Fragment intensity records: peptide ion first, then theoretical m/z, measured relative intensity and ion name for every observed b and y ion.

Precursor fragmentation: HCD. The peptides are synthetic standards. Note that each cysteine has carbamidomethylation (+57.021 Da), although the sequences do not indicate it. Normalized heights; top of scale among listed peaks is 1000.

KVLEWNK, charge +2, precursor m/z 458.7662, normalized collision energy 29
147.1128(241) y1
228.1707(119) b2
261.1557(339) y2
341.2547(66) b3
447.2350(432) y3
470.2973(77) b4
576.2776(244) y4
656.3766(46) b5
689.3617(1000) y5
770.4196(74) b6
788.4301(642) y6

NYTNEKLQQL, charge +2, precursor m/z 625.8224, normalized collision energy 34
132.1019(295) y1
260.1605(391) y2
278.1135(1000) b2
379.1612(344) b3
388.2191(90) y3
493.2041(34) b4
496.2458(58) b8^2
501.3031(50) y4
560.2751(39) b9^2
622.2467(147) b5
629.3981(339) y5
750.3417(44) b6
758.4407(174) y6
863.4258(139) b7
872.4836(277) y7
973.5313(472) y8
991.4843(125) b8
1119.5430(29) b9

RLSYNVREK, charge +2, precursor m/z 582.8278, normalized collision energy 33
147.1128(552) y1
445.2538(1000) b7^2
509.7751(544) b8^2
520.2878(185) b4
634.3307(597) b5
645.3679(143) y5
733.3992(475) b6
808.4312(172) y6
895.4632(882) y7
1008.5472(910) y8

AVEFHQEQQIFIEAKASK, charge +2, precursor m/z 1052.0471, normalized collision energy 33
147.1128(199) y1
171.1128(552) b2
234.1448(267) y2
300.1554(477) b3
305.1819(755) y3
433.2769(566) y4
447.2238(140) b4
504.3140(691) y5
549.2542(607) b9^2
584.2827(717) b5
605.7962(347) b10^2
633.3566(498) y6
679.3304(122) b11^2
712.3413(682) b6
735.8724(88) b12^2
746.4407(340) y7
760.4094(70) y13^2
800.3937(94) b13^2
828.9388(553) y14^2
841.3839(550) b7
893.5091(519) y8
899.9598(84) b15^2
902.4730(352) y15^2
935.4783(303) b16^2
966.9943(80) y16^2
969.4424(542) b8
978.9943(182) b17^2
1006.5931(166) y9
1097.5011(1000) b9
1134.6517(152) y10
1210.5851(853) b10
1262.7103(208) y11
1357.6536(622) b11
1391.7529(431) y12
1470.7375(333) b12
1519.8115(318) y13
1599.7802(272) b13
1656.8704(154) y14
1670.8173(166) b14

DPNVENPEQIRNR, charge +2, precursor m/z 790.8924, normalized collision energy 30
175.1190(11) y1
213.0870(2) b2
289.1619(4) y2
327.1299(9) b3
426.1983(11) b4
456.7541(3) y7^2
513.7756(33) y8^2
555.2409(7) b5
578.2969(3) y9^2
669.2839(3) b6
684.8525(16) y11^2
686.4056(10) y5
703.8366(7) b12^2
733.3790(1000) y12^2
912.5010(9) y7
1026.5439(3) y8
1155.5865(6) y9
1406.6659(10) b12

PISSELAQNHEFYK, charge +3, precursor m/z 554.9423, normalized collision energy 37
147.1128(1000) y1
211.1441(836) b2
298.1761(290) b3
310.1761(727) y2
362.1767(73) y5^2
385.2082(90) b4
457.2445(467) y3
483.2274(46) y7^2
514.2507(369) b5
518.7460(257) y8^2
539.2698(47) b10^2
575.2880(236) y9^2
586.2871(426) y4
627.3348(208) b6
639.8093(126) y10^2
683.3253(163) y11^2
723.3461(426) y5
726.8413(297) y12^2
783.3834(44) y13^2
826.4305(45) b8
837.3890(560) y6
965.4476(411) y7
1036.4846(896) y8
1149.5687(330) y9
1365.6433(76) y11
1452.6754(42) y12

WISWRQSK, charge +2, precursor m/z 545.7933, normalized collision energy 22
147.1128(52) y1
300.1707(231) b2
387.2027(56) b3
396.2116(144) y6^2
452.7536(51) y7^2
518.3045(50) y4
704.3839(124) y5
791.4158(1000) y6
857.4417(27) b6
904.4999(53) y7
944.4737(138) b7

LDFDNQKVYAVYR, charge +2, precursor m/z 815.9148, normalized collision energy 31
175.1190(173) y1
229.1183(178) b2
338.1823(203) y2
376.1867(37) b3
437.2507(141) y3
449.7609(8) y7^2
491.2137(78) b4
508.2878(252) y4
513.7902(8) y8^2
570.8116(235) y9^2
605.2566(81) b5
628.3251(176) y10^2
671.3511(717) y5
701.8593(1000) y11^2
733.3151(100) b6
759.3728(328) y12^2
770.4196(710) y6
861.4101(44) b7
898.5145(507) y7
960.4785(135) b8
1026.5731(208) y8
1140.6160(157) y9
1194.5790(36) b10
1255.6429(123) y10
1293.6473(33) b11
1402.7114(36) y11
1456.7107(7) b12
1517.7383(8) y12

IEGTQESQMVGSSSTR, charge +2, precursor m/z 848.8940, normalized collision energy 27
243.1339(230) b2
363.1987(342) y3
401.2031(273) b4
594.2842(1000) y6
693.3526(443) y7
824.3931(508) y8
952.4517(245) y9
1039.4836(707) y10
1168.5262(534) y11
1296.5848(334) y12

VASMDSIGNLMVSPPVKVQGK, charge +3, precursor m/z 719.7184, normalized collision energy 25
147.1128(69) y1
171.1128(498) b2
204.1343(34) y2
258.1448(269) b3
332.1928(33) y3
426.7687(212) y8^2
431.2613(378) y4
470.2847(104) y9^2
504.2122(98) b5
519.8190(36) y10^2
585.3392(66) y11^2
591.2443(36) b6
641.8812(42) y12^2
698.9027(105) y13^2
727.4134(715) y14^2
755.4774(41) y7
783.9554(209) y15^2
827.4714(429) y16^2
852.5302(301) y8
884.9849(785) y17^2
939.5622(261) y9
950.5052(263) y18^2
988.4768(64) b10
994.0212(1000) y19^2
1029.5398(390) y20^2
1038.6306(128) y10
1169.6711(60) y11

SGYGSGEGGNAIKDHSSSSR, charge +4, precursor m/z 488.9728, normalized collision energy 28
145.0608(161) b2
175.1190(10) y1
262.1272(9) y5^2
308.1241(104) b3
330.6566(29) y6^2
339.5088(12) y9^3
349.1830(17) y3
365.1456(37) b4
388.1701(27) y7^2
401.2022(27) y11^3
436.2150(45) y4
439.2165(113) y13^3
452.2176(51) y8^2
482.2307(59) y14^3
501.2379(296) y15^3
508.7596(61) y9^2
523.2471(72) y5
530.2485(455) y16^3
544.2782(79) y10^2
549.2557(1000) y17^3
601.2996(39) y11^2
603.6101(251) y18^3
622.6172(87) y19^3
629.8104(72) y12^2
658.3211(387) y13^2
722.8424(64) y14^2
751.3531(180) y15^2
775.3329(22) y7
794.8691(60) y16^2
823.3799(116) y17^2
903.4279(23) y8

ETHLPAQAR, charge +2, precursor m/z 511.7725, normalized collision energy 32
175.1190(45) y1
231.0975(5) b2
246.1561(8) y2
271.6559(8) y5^2
368.1565(223) b3
374.2146(6) y3
396.7274(71) y7^2
445.2518(19) y4
447.2512(23) y8^2
481.2405(45) b4
542.3045(1000) y5
655.3886(219) y6
792.4475(43) y7
848.4261(2) b8